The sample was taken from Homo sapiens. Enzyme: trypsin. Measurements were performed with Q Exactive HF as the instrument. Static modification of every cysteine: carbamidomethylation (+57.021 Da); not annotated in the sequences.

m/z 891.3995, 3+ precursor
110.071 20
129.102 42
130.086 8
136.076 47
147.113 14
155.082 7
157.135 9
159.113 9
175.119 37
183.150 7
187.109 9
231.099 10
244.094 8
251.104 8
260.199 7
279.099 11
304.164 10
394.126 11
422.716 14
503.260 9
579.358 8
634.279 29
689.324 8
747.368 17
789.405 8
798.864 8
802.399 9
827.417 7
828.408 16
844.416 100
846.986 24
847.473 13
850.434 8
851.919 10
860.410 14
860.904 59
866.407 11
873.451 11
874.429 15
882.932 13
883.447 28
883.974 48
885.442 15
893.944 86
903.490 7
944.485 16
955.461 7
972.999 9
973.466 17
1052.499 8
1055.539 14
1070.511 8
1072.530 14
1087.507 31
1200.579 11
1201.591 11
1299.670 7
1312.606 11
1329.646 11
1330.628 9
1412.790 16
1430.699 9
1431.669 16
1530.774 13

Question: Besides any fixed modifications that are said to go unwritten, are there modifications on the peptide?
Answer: Yes. The peptide carries the following: oxidation on M4 and oxidation on M8.

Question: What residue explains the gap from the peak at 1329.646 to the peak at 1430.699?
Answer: A gap of 101.053 fits threonine (T), residue mass 101.048.

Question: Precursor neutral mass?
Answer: It comes to 2671.177 Da, via (m/z − 1.00728) × 3.

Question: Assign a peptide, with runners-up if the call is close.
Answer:
#1 YDDM(ox)AAAM(ox)KNVTELNEPLSNEER | confident, 99%

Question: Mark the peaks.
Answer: 136.076 [immonium Y], 175.119 [y1], 251.104 [a2], 279.099 [b2], 304.164 [y2], 394.126 [b3], 422.716 [y7++], 634.279 [y5], 747.368 [y6], 844.416 [y7], 955.461 [y8-H2O], 973.466 [y8], 1087.507 [y9], 1200.579 [y10], 1201.591 [y10 13C], 1312.606 [y11-NH3], 1329.646 [y11], 1430.699 [y12]